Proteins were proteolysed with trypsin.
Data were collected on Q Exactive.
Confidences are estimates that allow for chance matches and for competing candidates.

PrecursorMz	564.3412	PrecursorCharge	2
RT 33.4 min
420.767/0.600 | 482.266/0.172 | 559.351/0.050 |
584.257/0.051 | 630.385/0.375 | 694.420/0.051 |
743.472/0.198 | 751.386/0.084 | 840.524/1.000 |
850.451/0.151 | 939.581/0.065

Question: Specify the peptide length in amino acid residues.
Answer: Length: 11 residues.

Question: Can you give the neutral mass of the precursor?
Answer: 1126.668 Da, calculated as (m/z − 1.00728) × 2.

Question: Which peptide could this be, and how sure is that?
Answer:
  STVPIAAEVLK (confidence 0.99)

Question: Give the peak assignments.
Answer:
m/z 420.767: y(8)²⁺
m/z 482.266: internal-PIAAE
m/z 559.351: y(5)
m/z 630.385: y(6)
m/z 743.472: y(7)
m/z 840.524: y(8)